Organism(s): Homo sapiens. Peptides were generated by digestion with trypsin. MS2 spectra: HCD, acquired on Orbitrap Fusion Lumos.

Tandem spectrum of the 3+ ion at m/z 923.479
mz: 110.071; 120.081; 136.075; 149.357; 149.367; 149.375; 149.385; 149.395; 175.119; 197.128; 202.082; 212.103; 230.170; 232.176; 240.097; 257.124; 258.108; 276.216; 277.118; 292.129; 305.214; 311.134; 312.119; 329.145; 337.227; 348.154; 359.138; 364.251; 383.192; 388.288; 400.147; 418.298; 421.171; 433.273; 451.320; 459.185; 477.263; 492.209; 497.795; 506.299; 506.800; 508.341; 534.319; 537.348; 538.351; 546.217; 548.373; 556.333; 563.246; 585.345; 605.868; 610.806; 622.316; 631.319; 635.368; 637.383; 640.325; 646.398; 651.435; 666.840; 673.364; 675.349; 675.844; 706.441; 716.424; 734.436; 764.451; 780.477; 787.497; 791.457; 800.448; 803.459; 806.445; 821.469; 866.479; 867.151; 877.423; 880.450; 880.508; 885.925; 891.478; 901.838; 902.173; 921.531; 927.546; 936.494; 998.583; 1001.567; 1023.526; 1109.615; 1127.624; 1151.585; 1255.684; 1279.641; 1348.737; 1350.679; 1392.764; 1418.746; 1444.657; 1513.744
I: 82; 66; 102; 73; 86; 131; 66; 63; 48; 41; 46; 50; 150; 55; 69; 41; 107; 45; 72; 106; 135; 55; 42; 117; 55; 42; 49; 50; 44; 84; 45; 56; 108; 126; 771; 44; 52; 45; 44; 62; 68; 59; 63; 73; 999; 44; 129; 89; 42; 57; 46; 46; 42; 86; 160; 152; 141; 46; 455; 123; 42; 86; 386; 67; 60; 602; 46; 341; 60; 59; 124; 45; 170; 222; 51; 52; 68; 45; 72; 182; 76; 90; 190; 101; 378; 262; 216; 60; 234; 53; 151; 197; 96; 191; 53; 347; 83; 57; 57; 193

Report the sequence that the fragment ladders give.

The precursor m/z of 923.479 at charge 3+ translates to a neutral mass of 2767.415 Da.

y ladder from the C-terminus, baseline water + proton = 19.018:
y1 451.320: +432.302 = K(+304.21)
y2 538.351: +87.031 = S
y3 651.435: +113.084 = L/I
y4 780.477: +129.042 = E
y5 927.546: +147.069 = F
y6 998.583: +71.037 = A
y7 1127.624: +129.041 = E
y8 1255.684: +128.060 = Q
y9 1418.746: +163.062 = Y
Delta (MH+ - last y): 1349.68 = a gap that this step does not resolve

From a start of one proton (1.007), the b ions read from the N-terminal end:
b1 433.273: +432.266 = Q with the terminal +304.21
b2 534.319: +101.046 = T
b3 635.368: +101.049 = T
b4 734.436: +99.068 = V
b5 821.469: +87.033 = S
b6 936.494: +115.025 = a gap consistent with D
b7 1023.526: +87.032 = S
b8 1151.585: +128.059 = Q
b9 1279.641: +128.056 = Q
b10 1350.679: +71.038 = A
b11 1513.744: +163.065 = Y

From these steps alone: [TMTpro]-QTTVS<gap 115.025>SQQAYQEAFELSK[TMTpro]. I and L are not distinguished.

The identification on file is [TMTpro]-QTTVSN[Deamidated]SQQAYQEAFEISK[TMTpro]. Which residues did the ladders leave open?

N[Deamidated] accounts for the 115.025 gap (calc. 115.027).
The peptide's calculated mass is 2767.416 Da.

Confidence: 99%
Peak assignments: 120.081 (imm(F)) | 136.075 (imm(Y)) | 240.097 (int. QE-H2O) | 257.124 (int. QQ) | 258.108 (int. QE) | 277.118 (int. FE) | 292.129 (int. YQ) | 305.214 (whole tag) | 311.134 (int. QEA-H2O) | 329.145 (int. QEA) | 348.154 (int. EAF) | 421.171 (int. YQE) | 433.273 (b1) | 451.320 (y1) | 459.185 (int. N[Deamidated]SQQ) | 492.209 (int. AYQE) | 534.319 (b2) | 538.351 (y2) | 635.368 (b3) | 651.435 (y3) | 706.441 (a4) | 716.424 (b4-H2O) | 734.436 (b4) | 780.477 (y4) | 803.459 (b5-H2O) | 821.469 (b5) | 927.546 (y5) | 936.494 (b6) | 998.583 (y6) | 1023.526 (b7) | 1109.615 (y7-H2O) | 1127.624 (y7) | 1151.585 (b8) | 1255.684 (y8) | 1279.641 (b9) | 1350.679 (b10) | 1418.746 (y9) | 1513.744 (b11)